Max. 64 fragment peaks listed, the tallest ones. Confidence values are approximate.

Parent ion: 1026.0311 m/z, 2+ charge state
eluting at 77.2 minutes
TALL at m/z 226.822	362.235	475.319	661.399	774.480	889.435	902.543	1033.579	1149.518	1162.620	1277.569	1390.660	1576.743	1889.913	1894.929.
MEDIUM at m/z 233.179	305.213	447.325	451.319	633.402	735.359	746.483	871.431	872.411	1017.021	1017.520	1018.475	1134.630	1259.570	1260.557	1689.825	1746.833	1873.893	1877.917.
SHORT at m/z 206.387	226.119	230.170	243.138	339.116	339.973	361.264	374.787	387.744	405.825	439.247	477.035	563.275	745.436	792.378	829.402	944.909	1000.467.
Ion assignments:
y5	563.28
y7	735.36
y8	792.38
y9	889.44
y10	1018.48
y11	1149.52
y12	1277.57
y13	1390.66
y14	1576.74
y15	1689.83
b1	362.24
b2	475.32
b3	661.40
b4	774.48
b5	902.54
b6	1033.58
b7	1162.62
y9-H2O	871.43
y9-NH3	872.41
y10-H2O	1000.47
y12-H2O	1259.57
y12-NH3	1260.56
a2	447.33
a3	633.40
a4	746.48
a7	1134.63
precursor-H2O²⁺	1017.02
precursor-NH3²⁺	1017.52
PGA internal	226.12
tag ion	305.21
First choice: (tmtpro)-GLWLQMEPGATASTER
Assignment confidence: very strong
Other possibilities: -
PTMs: a TMTpro tag on the N-terminus; Elemental formula: C83[13C]7H144N22[15N]2O28S; Mass error: -0.1 ppm; Cleavages seen: 10 of 15; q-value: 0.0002; Protein match: Uncharacterized protein (Bd2525, Q6MK85); Protein's organism: Bdellovibrio bacteriovorus

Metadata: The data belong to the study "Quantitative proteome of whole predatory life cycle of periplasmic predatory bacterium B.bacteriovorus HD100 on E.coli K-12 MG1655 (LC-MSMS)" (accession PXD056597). Biological source: Bdellovibrio bacteriovorus HD100. Recorded for this sample: strain: HD100 and K-12 MG1655; material: cell pellet; genotype: wild type; medium: Ca/HEPES buffer. enzyme=trypsin. Measured on Orbitrap Fusion Lumos.